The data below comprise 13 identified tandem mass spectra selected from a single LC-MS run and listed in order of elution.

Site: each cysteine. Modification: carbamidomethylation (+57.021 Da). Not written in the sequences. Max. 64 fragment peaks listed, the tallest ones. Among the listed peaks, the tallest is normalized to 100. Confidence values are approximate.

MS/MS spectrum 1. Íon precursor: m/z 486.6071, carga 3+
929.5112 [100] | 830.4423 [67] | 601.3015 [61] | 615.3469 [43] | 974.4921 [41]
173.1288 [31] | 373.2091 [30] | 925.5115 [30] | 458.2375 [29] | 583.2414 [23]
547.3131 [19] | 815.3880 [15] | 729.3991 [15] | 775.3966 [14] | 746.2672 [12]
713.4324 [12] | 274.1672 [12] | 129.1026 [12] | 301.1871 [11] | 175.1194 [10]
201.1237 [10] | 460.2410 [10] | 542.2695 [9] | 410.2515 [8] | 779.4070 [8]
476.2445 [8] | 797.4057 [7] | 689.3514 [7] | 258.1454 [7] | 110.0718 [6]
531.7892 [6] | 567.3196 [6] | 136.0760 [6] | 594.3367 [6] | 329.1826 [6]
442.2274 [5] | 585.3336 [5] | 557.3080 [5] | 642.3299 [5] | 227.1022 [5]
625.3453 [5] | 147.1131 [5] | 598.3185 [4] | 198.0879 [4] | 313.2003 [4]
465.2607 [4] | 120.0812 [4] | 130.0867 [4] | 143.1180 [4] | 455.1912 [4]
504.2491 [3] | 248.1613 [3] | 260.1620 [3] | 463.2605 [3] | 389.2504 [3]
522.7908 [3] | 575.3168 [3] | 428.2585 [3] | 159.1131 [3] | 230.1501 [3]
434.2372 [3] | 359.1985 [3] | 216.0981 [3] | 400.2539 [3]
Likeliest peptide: TVASGIVTKPMPEK - very strong
Precursor error: +2.4 ppm
Intensity explained: 46%
From protein: Elongation factor Tu (BN1205_072470, B9PLT1)
Taxon: Toxoplasma gondii
Marked peaks: y1+ 147.1131, y3+ 373.2091, y4+ 504.2491, y5+ 601.3015, y6+ 729.3991, y7+ 830.4423, y8+ 929.5112, y8++ 465.2607, b2+ 201.1237, y1-H2O+ 129.1026, y1-NH3+ 130.0867, y2-H2O+ 258.1454, a2+ 173.1288, int(ASG-H2O) 198.0879, int(ASG) 216.0981, int(PE) 227.1022, int(TK) 230.1501, int(ASGI) 329.1826

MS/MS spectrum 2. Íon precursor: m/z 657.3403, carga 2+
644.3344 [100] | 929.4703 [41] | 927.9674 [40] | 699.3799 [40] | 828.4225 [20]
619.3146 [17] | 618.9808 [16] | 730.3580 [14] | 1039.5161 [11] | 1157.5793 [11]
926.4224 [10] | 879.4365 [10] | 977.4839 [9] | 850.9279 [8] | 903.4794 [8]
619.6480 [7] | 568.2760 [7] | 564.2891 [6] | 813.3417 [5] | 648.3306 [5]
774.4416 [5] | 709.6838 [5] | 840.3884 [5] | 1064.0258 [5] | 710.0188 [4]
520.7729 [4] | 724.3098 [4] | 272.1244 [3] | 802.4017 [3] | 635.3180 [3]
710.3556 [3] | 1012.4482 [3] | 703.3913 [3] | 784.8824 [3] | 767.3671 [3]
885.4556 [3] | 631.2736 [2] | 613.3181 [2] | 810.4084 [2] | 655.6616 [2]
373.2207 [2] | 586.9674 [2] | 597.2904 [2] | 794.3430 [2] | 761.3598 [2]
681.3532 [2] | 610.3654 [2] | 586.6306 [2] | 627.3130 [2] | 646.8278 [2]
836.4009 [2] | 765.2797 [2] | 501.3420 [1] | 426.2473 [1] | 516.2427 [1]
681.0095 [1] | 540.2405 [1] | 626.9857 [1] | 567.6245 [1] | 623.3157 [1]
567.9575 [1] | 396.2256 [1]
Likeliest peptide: SVSHEASDLLQK - strong
Precursor error: +2.9 ppm
Intensity explained: 13%
From protein: Inhibitor-1 of protein phosphatase type 2A (BN1205_019260, B6KDA4)
Taxon: Toxoplasma gondii
Marked peaks: y4+ 501.3420, y6+ 703.3913, y7+ 774.4416, y8+ 903.4794, y9++ 520.7729, y10++ 564.2891, b5+ 540.2405, b8+ 813.3417, b9+ 926.4224, b10+ 1039.5161, y8-H2O+ 885.4556, prec-H2O++ 648.3306
Probable co-eluting peptide: GVDLTEPTQPTR [z=2] - b3+ 272.1244, y3+ 373.2207, y6+ 699.3799, y7+ 828.4225, y8+ 929.4703, y10+ 1157.5793

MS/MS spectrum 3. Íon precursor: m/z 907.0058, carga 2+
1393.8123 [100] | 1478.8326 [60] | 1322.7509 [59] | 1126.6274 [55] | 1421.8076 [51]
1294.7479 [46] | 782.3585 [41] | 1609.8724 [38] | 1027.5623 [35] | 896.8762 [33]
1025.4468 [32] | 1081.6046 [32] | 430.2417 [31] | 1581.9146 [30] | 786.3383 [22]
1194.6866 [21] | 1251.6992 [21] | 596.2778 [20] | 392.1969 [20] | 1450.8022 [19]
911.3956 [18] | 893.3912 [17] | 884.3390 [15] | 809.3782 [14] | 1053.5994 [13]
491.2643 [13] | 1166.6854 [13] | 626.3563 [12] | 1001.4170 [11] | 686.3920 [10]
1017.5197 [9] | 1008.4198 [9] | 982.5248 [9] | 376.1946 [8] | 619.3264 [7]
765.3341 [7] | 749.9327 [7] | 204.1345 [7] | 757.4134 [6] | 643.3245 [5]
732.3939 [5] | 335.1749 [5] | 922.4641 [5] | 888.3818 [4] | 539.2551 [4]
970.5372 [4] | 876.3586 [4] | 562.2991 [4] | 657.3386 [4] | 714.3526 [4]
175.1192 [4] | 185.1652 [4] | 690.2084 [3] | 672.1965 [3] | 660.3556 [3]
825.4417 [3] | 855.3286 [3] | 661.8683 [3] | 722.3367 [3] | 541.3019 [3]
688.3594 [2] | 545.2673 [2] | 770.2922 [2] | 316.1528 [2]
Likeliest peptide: SVELTRPQAVLGAVGMGK - very strong
Precursor error: +2.4 ppm
Intensity explained: 53%
Marked peaks: y2+ 204.1345, y3+ 335.1749, y4+ 392.1969, y5+ 491.2643, y6+ 562.2991, y7+ 619.3264, y8+ 732.3939, b3+ 316.1528, b6+ 686.3920, b9+ 982.5248, b10+ 1081.6046, b10++ 541.3019, b11+ 1194.6866, b12+ 1251.6992, b12++ 626.3563, b13+ 1322.7509, b13++ 661.8683, b14+ 1421.8076, b15+ 1478.8326, b16+ 1609.8724, y6-NH3+ 545.2673, b17-NH3++ 825.4417, a10+ 1053.5994, a11+ 1166.6854, a13+ 1294.7479, a14+ 1393.8123
Probable co-eluting peptide: LCSGPGIVGNVLVDPSAR [z=2] - y1+ 175.1192, y4+ 430.2417, y9+ 970.5372, y11+ 1126.6274, y15+ 1450.8022

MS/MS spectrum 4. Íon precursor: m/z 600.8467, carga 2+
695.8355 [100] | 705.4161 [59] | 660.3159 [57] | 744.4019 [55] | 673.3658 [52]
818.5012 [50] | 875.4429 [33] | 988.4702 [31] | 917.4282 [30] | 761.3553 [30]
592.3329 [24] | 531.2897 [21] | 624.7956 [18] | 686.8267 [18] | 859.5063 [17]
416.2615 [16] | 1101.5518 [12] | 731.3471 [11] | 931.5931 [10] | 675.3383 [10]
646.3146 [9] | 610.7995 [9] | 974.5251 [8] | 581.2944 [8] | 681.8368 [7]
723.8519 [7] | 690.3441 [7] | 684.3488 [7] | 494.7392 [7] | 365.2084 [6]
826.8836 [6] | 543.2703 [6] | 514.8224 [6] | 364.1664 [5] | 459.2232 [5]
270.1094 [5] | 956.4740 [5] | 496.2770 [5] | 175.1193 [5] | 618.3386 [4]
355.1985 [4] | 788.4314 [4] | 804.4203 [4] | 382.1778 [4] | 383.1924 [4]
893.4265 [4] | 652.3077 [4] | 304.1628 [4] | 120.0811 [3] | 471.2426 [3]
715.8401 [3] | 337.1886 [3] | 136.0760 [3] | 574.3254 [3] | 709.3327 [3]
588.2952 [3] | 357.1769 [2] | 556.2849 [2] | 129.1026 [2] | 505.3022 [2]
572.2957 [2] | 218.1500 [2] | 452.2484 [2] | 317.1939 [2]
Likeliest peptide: DGPLLLSSLASK - very strong
Precursor error: +2.2 ppm
Intensity explained: 20%
Marked peaks: y5+ 505.3022, y6+ 592.3329, y7+ 705.4161, y8+ 818.5012, y9+ 931.5931, y10++ 514.8224, b3+ 270.1094, b4+ 383.1924, b5+ 496.2770, y1-H2O+ 129.1026, y6-H2O+ 574.3254, a4+ 355.1985

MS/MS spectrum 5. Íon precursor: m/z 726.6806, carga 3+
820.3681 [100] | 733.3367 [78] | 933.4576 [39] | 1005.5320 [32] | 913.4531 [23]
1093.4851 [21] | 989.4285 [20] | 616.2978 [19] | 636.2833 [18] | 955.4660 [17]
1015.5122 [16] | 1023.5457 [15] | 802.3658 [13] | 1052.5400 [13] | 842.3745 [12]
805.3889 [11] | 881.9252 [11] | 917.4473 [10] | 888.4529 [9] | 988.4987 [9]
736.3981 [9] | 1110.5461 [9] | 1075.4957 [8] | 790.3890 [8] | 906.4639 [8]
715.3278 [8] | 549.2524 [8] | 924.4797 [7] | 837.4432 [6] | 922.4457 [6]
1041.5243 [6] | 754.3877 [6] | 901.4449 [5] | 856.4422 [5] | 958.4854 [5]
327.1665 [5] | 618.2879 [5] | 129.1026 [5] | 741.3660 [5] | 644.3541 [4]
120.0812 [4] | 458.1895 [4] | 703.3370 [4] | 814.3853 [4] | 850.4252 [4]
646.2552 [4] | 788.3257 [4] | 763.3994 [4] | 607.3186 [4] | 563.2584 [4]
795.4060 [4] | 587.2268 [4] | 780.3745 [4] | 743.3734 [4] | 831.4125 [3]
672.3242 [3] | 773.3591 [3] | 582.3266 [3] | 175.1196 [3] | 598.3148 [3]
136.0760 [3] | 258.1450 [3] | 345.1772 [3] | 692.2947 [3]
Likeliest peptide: GTSVLAALEDQCISPSGTDEK - strong
Precursor error: +1.9 ppm
Intensity explained: 44%
From protein: Myosin-D (Q9XYF6)
Taxon: Toxoplasma gondii
Marked peaks: y5+ 549.2524, y6+ 636.2833, y7+ 733.3367, y8+ 820.3681, y9+ 933.4576, y10+ 1093.4851, b4+ 345.1772, y1-H2O+ 129.1026, y2-H2O+ 258.1450, y7-H2O+ 715.3278, y8-H2O+ 802.3658, b4-H2O+ 327.1665, b7-H2O+ 582.3266, int(PSGTD) 458.1895

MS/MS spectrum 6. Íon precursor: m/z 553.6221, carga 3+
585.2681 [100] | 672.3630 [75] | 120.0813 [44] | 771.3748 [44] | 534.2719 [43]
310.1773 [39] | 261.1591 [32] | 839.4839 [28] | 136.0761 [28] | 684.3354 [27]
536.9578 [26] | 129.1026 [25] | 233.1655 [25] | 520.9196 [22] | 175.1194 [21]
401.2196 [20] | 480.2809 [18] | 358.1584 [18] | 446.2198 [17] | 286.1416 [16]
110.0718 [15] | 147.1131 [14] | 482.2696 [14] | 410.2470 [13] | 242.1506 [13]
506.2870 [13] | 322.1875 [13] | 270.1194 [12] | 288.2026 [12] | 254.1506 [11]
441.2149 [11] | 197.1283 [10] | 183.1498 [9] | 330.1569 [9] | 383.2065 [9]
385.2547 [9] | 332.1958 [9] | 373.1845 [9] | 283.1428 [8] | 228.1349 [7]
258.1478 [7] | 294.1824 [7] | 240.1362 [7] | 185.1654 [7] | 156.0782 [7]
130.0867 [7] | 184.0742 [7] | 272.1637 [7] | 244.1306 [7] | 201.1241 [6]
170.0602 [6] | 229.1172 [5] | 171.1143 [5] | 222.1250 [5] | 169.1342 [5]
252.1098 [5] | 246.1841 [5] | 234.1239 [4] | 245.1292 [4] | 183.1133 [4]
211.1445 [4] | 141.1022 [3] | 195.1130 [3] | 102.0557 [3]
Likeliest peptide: LFLSAVAADSVGSMYK - strong
Precursor error: +3.6 ppm
Intensity explained: 41%
Marked peaks: y1+ 147.1131, y2+ 310.1773, y3+ 441.2149, y5+ 585.2681, y6+ 684.3354, y7+ 771.3748, b2+ 261.1591, y1-H2O+ 129.1026, y1-NH3+ 130.0867, a2+ 233.1655, int(AVA) 242.1506, int(SVG) 244.1306, F immonium 120.0813, Y immonium 136.0761

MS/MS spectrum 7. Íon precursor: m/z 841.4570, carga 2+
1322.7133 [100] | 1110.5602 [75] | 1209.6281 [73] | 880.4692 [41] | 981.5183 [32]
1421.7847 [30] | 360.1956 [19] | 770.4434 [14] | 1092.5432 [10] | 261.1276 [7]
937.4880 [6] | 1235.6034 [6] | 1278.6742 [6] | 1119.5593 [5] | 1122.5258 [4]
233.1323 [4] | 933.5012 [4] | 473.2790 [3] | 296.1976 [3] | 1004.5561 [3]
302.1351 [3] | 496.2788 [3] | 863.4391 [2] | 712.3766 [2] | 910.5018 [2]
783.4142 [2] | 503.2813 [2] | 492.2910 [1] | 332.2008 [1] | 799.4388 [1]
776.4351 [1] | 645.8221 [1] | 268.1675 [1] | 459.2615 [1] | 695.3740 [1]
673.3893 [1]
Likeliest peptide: M[Oxidation]LVLVETPAGYGLFR - very strong
Precursor error: +5.1 ppm
Intensity explained: 86%
From protein: Nucleolar protein NOP5, putative (BN1205_043760, B9QF67)
Taxon: Toxoplasma gondii
Marked peaks: y4+ 492.2910, y6+ 712.3766, y7+ 783.4142, y8+ 880.4692, y9+ 981.5183, y10+ 1110.5602, y11+ 1209.6281, y12+ 1322.7133, y13+ 1421.7847, b2+ 261.1276, b3+ 360.1956, b4+ 473.2790, y8-NH3+ 863.4391, y10-H2O+ 1092.5432, b3-CH4SO+ 296.1976, a2+ 233.1323, a3+ 332.2008

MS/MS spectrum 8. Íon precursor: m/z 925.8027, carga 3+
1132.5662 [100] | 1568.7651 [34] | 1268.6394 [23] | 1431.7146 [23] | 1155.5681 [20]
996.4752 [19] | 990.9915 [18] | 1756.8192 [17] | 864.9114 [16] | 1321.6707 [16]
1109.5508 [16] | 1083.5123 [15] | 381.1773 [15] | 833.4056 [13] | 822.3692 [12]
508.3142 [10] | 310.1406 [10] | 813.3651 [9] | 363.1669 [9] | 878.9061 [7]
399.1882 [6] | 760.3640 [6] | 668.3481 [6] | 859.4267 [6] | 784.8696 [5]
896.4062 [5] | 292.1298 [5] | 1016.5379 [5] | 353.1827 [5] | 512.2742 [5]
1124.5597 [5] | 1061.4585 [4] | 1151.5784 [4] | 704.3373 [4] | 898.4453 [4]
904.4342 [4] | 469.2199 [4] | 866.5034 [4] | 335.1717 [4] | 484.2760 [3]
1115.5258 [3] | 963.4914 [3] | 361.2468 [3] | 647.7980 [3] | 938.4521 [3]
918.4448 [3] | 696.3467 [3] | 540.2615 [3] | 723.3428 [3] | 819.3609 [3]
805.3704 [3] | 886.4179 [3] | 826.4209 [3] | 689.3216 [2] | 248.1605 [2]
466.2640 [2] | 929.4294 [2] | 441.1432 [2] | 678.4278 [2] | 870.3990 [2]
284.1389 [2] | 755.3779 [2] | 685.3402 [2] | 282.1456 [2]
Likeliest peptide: EPTAIPWGQAGVHYICESTGIFLTK - very strong
Precursor error: +4.5 ppm
Intensity explained: 52%
Marked peaks: y2+ 248.1605, y3+ 361.2468, y4+ 508.3142, y6+ 678.4278, y8+ 866.5034, y10+ 1155.5681, y11+ 1268.6394, y12+ 1431.7146, y13+ 1568.7651, y16++ 898.4453, y18++ 990.9915, y20++ 1132.5662, b4+ 399.1882, b5+ 512.2742, b3-H2O+ 310.1406, b4-H2O+ 381.1773, a5+ 484.2760, int(PW) 284.1389, int(PWGQ) 469.2199

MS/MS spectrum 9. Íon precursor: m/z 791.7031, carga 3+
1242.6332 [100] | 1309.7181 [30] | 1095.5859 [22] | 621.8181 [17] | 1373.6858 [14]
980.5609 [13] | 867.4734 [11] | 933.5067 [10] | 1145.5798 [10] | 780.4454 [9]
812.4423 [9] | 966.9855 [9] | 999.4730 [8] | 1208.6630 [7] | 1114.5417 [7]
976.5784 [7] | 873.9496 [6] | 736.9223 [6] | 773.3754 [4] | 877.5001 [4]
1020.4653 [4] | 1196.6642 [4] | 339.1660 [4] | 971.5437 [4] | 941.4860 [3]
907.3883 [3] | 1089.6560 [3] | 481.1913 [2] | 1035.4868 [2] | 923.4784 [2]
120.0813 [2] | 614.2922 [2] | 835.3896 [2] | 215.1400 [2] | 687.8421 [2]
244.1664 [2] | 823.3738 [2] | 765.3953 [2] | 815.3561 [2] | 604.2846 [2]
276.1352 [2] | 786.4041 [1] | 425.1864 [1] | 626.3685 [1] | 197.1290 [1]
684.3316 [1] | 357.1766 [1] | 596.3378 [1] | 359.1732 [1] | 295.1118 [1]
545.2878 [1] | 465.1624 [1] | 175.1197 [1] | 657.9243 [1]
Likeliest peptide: ELNYFM[Oxidation]WMPGFEWRPEPK - strong; alternatively ELNYFMWM[Oxidation]PGFEWRPEPK - very weak
Precursor error: +4.9 ppm
Intensity explained: 48%
From protein: Calmodulin (BN1205_076770, A0A0F7V1A1)
Taxon: Toxoplasma gondii
Marked peaks (best match): y2+ 244.1664, y5+ 626.3685, y6+ 812.4423, y7+ 941.4860, y9+ 1145.5798, y10+ 1242.6332, y10++ 621.8181, y11+ 1373.6858, b3+ 357.1766, y7-H2O+ 923.4784, b3-H2O+ 339.1660, a2+ 215.1400, int(FM[Oxidation]) 295.1118, int(NYF) 425.1864, int(M[Oxidation]WM) 465.1624, int(FM[Oxidation]W) 481.1913, int(PGFEWR) 773.3754, F immonium 120.0813

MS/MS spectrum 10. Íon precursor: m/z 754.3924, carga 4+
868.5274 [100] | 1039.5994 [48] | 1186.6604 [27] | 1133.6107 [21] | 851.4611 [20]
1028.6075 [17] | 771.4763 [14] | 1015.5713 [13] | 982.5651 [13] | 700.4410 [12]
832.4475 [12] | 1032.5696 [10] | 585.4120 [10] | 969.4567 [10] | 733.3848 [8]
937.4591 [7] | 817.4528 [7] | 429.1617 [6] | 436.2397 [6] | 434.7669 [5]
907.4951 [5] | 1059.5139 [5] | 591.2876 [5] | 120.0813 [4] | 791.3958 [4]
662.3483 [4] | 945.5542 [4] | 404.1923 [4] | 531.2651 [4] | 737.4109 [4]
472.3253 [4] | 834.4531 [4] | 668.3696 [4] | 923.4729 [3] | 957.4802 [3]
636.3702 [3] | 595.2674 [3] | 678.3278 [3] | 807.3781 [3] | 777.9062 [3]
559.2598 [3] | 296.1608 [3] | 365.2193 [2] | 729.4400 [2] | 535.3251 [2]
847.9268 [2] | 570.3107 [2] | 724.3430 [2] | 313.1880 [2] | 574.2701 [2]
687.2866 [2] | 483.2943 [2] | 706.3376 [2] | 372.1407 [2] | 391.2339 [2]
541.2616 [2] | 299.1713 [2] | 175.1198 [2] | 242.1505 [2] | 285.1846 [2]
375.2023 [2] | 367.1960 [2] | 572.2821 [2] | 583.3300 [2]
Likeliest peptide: M[Oxidation]PVNHFEIYLSPHLQDLINTTVAFAK - strong
Precursor error: +1.1 ppm
Intensity explained: 13%
From protein: Peptidase S15, putative (BN1205_071200, B9PQG3)
Taxon: Toxoplasma gondii
Marked peaks: y3+ 365.2193, y5+ 535.3251, y6+ 636.3702, y7+ 737.4109, y8+ 851.4611, y15++ 834.4531, b5+ 595.2674, b9++ 574.2701, b14++ 847.9268, b16++ 969.4567, b5-CH4SO+ 531.2651, b7-CH4SO+ 807.3781, F immonium 120.0813
Probable co-eluting peptide: AVAGLAAGGLGSFFGNPADLALIR [z=3] - y1+ 175.1198, b3+ 242.1505, b4+ 299.1713, y4+ 472.3253, b6+ 483.2943, y5+ 585.4120, b9+ 668.3696, y7+ 771.4763, y8+ 868.5274, y9+ 982.5651, y11+ 1186.6604

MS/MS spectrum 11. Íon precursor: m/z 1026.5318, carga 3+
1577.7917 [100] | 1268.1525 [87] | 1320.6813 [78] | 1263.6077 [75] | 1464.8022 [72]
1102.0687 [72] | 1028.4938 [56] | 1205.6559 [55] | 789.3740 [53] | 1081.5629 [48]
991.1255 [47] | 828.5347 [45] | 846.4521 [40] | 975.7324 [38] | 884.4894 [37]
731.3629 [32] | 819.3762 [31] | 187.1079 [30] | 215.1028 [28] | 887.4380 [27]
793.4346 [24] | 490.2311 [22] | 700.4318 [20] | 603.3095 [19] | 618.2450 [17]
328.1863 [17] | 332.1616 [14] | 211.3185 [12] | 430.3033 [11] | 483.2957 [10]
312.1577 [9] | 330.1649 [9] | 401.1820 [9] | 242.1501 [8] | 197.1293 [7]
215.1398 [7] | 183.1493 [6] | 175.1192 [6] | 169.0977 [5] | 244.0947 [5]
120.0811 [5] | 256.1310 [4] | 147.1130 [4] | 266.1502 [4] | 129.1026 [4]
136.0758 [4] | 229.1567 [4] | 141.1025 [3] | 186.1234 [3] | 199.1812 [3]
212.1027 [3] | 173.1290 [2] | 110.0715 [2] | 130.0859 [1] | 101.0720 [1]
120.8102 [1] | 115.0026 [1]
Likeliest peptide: DVLTDPAYSALQLLQEDDFDKAAQLAVK - strong
Precursor error: +4.3 ppm
Intensity explained: 35%
From protein: Succinate--CoA ligase [ADP-forming] subunit beta, mitochondrial (BN1205_093800, A0A0F7V455)
Taxon: Toxoplasma gondii
Marked peaks: y1+ 147.1130, y4+ 430.3033, y7+ 700.4318, y8+ 828.5347, y11+ 1205.6559, y12+ 1320.6813, y14+ 1577.7917, b2+ 215.1028, b3+ 328.1863, y1-H2O+ 129.1026, y1-NH3+ 130.0859, y2-NH3+ 229.1567, a2+ 187.1079, int(LTD-H2O) 312.1577, int(LTD) 330.1649, int(PAY) 332.1616, int(QLLQ) 483.2957, int(PAYSA) 490.2311, Q immonium 101.0720, F immonium 120.0811, Y immonium 136.0758

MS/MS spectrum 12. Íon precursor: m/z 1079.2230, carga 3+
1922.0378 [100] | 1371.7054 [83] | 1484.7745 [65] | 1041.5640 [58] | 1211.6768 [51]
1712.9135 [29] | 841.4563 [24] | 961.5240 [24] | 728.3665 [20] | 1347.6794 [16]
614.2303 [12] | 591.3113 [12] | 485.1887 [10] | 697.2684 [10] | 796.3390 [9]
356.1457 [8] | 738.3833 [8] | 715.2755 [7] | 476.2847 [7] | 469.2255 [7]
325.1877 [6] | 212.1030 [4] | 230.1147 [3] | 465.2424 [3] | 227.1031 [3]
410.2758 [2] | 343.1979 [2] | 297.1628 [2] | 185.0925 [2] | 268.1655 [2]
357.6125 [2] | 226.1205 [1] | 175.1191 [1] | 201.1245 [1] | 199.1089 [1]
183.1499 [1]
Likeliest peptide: QTLPEEEETVSAPLGGILCGISILHDSTIR - strong
Precursor error: +0.9 ppm
Intensity explained: 85%
Marked peaks: y1+ 175.1191, y4+ 476.2847, y5+ 591.3113, y6+ 728.3665, y7+ 841.4563, y9+ 1041.5640, y11+ 1211.6768, y12+ 1371.7054, y13+ 1484.7745, y18+ 1922.0378, y18++ 961.5240, b2+ 230.1147, b3+ 343.1979, b2-H2O+ 212.1030, b3-H2O+ 325.1877, int(PE-CO) 199.1089, int(TV) 201.1245, int(PE) 227.1031, int(PLG) 268.1655, int(PEE) 356.1457, int(PEEE) 485.1887, int(PEEEE) 614.2303, int(PEEEET) 715.2755

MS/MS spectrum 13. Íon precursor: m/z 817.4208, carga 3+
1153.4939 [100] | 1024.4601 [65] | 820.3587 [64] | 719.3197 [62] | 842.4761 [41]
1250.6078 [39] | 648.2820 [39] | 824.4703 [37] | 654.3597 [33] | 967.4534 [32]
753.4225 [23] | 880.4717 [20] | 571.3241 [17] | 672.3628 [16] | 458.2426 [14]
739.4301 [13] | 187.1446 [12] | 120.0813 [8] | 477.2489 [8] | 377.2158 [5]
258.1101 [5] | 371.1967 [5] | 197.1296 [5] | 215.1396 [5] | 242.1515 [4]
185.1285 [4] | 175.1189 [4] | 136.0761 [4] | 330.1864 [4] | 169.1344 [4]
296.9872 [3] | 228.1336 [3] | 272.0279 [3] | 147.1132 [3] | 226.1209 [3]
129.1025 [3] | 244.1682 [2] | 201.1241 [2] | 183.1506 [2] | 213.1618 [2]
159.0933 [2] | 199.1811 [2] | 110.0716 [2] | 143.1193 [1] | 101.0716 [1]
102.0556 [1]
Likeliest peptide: TLPVFNLTVALQEGFTAADDAEK - strong
Precursor error: +1.2 ppm
Intensity explained: 68%
From protein: glutamine--tRNA ligase (BN1205_007070, B6KTZ0)
Taxon: Toxoplasma gondii
Marked peaks: y1+ 147.1132, y6+ 648.2820, y7+ 719.3197, y8+ 820.3587, y9+ 967.4534, y10+ 1024.4601, y11+ 1153.4939, b2+ 215.1396, b6+ 672.3628, y1-H2O+ 129.1025, b2-H2O+ 197.1296, b6-H2O+ 654.3597, a2+ 187.1446, int(AL) 185.1285, int(TV) 201.1241, int(NL) 228.1336, int(LQ) 242.1515, int(QE) 258.1101, int(PVFN) 458.2426, int(PVFNL) 571.3241, Q immonium 101.0716, E immonium 102.0556, F immonium 120.0813

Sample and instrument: Organisms in this study: Homo sapiens and Toxoplasma gondii RH. Conditions of this sample: strain: RH AP2XII-1 mAID / AP2XI-2 mAID; material: infected human foreskin fibroblast cells; genotype: AP2XII-1 and AP2XI-2 conditional double knockdown (auxin-inducible degron); treatment: indole-3-acetic acid (AP2 depletion); time: 48 h; medium: DMEM with 10% fetal bovine serum. Peptides were generated by digestion with trypsin. These spectra were measured on Q Exactive HF.